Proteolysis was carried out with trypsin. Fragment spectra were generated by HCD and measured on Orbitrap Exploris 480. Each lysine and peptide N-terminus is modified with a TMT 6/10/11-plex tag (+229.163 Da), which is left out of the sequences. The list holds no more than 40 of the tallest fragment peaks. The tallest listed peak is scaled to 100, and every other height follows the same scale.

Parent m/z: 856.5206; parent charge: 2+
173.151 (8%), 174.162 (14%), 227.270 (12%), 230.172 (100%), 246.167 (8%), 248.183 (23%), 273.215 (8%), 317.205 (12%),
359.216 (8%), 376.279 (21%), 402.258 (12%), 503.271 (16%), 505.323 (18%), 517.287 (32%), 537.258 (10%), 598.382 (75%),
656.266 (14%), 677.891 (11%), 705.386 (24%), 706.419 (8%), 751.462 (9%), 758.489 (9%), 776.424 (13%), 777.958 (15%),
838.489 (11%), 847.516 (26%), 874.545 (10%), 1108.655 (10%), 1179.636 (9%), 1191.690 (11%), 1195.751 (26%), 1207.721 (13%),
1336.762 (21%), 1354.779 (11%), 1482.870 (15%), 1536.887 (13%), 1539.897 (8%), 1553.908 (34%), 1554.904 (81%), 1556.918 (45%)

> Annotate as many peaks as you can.
cleaved tag 230.172
a1 273.215
y1 376.279
b2 402.258
y2 505.323
b3 517.287
y6^2 598.382
y8^2 706.419
y4 751.462
y5 838.489
prec-H2O^2 847.516
b4 874.545
b6 1108.655
y6 1195.751
b7 1207.721
b8 1336.762

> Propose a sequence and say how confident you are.
  ATDKSFVEK - confident

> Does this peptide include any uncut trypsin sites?
The enzyme failed to cut after K4, giving a count of 1.

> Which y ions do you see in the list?
y1, y2, y4, y5, y6 and y8.